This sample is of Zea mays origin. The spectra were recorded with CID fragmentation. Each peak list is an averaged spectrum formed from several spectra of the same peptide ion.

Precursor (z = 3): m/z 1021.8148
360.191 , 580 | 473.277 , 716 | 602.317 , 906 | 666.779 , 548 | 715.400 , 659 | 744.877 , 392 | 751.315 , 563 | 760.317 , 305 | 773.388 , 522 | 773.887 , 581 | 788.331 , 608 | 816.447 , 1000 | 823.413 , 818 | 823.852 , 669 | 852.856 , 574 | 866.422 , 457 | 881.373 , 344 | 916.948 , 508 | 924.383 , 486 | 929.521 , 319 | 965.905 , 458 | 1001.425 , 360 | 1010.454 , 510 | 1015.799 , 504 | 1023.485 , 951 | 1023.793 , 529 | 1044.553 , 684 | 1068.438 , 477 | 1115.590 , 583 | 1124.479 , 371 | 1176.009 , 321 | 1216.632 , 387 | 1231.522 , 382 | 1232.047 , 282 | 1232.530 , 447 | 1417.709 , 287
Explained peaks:
| m/z | ion |
|---|---|
| 360.191 | y3 |
| 473.277 | y4 |
| 602.317 | y5 |
| 666.779 | b12++ |
| 715.400 | y6 |
| 744.877 | y15++ |
| 773.388 | y16++ |
| 773.887 | y16++ 13C |
| 788.331 | b14++ |
| 816.447 | y7 |
| 823.852 | b15++ |
| 866.422 | y17++ |
| 916.948 | y18++ |
| 924.383 | b18++ |
| 929.521 | y8 |
| 965.905 | b19-H2O++ |
| 1001.425 | b20-H2O++ |
| 1015.799 | precursor-H2O+++ |
| 1044.553 | y9 |
| 1115.590 | y10 |
| 1124.479 | b22++ |
| 1216.632 | y11 |
| 1417.709 | y14 |
Candidate peptides:
- M[Oxidation]VAHGPSFC[Carbamidomethyl]DITWGAGGSTADLTLEIANR (98%)
Modified residues: oxidation on M1 and carbamidomethylation on C9
Monoisotopic mass: 3062.4226 Da
From protein: Methylenetetrahydrofolate reductase (NADH) 1 (Q9SE94)
Location: 41-69
Protein's organism: Zea mays
Stretches of unproven order: M1-I11, G16-S18, A27-R29